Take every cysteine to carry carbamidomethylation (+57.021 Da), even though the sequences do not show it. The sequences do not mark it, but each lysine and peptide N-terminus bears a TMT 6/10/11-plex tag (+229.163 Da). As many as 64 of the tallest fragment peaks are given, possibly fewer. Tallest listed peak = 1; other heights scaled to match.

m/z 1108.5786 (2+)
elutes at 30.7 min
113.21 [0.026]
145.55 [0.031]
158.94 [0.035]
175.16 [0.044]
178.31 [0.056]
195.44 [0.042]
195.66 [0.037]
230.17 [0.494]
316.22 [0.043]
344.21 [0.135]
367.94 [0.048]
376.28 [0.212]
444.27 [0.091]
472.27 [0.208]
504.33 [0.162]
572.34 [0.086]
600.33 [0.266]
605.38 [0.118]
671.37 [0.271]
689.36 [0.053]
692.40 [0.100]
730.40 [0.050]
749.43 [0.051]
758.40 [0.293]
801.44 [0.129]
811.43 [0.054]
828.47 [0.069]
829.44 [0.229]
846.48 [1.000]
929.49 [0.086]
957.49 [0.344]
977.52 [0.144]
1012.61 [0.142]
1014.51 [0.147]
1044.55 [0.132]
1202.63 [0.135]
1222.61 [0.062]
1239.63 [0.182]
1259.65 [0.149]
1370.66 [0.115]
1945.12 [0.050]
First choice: NQQASAQGPQMPGSTQK (0.99)
Modifications: only the fixed ones
Chemical formula: C86[13C]8H156N26[15N]2O31S
Explained intensity: 89%
Bond coverage: 15 of 16
From protein: Polyhomeotic-like protein 1 (Phc1, Q64028)
Residues: 212-228
Taxon: Mus musculus
Order not shown by the fragments: P9-Q10
Peak identities:
- 376.28: y1
- 504.33: y2
- 605.38: y3
- 692.40: y4
- 749.43: y5
- 846.48: y6
- 977.52: y7
- 1202.63: y9
- 1259.65: y10
- 344.21: b1
- 472.27: b2
- 600.33: b3
- 671.37: b4
- 758.40: b5
- 829.44: b6
- 957.49: b7
- 1014.51: b8
- 1239.63: b10
- 1370.66: b11
- 828.47: y6-18
- 811.43: b6-18
- 1222.61: b10-17
- 316.22: a1
- 444.27: a2
- 572.34: a3
- 730.40: a5
- 801.44: a6
- 929.49: a7
- 230.17: cleaved tag

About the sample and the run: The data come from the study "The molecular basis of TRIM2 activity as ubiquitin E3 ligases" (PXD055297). Species listed for the study: Homo sapiens and Mus musculus. Experimental condition: method: TMT isobaric labelling, high pH reversed-phase fractionation, nanoLC-MS/MS DDA; fraction: fraction 10. The enzyme used for digestion was trypsin. Which fragmentation method? HCD.